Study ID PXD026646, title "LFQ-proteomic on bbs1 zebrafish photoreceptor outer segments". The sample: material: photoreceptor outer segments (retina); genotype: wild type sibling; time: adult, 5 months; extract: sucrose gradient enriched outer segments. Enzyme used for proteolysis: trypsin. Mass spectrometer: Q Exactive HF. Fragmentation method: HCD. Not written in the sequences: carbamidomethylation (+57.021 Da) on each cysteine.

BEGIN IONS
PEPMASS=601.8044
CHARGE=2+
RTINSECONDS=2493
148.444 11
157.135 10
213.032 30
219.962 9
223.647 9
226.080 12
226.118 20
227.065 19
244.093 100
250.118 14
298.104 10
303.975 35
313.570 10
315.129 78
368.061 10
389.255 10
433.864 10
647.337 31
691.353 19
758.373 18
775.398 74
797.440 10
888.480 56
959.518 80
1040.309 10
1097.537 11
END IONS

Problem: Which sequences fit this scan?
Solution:
1) DQALQEELTR (very strong)

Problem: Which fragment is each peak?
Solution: 389.255 = y3, 647.337 = y5, 775.398 = y6, 888.480 = y7, 959.518 = y8, 244.093 = b2, 315.129 = b3, 758.373 = y6-NH3, 226.080 = b2-H2O, 227.065 = b2-NH3, 298.104 = b3-NH3

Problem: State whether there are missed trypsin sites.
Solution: Missed sites: 0.

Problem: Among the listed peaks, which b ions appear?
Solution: b2 and b3.

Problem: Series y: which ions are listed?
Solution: y3, y5, y6, y7 and y8.

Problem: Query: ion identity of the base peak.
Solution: That's b2 at m/z 244.093, in other words the first 2 residues (DQ), charge 1+.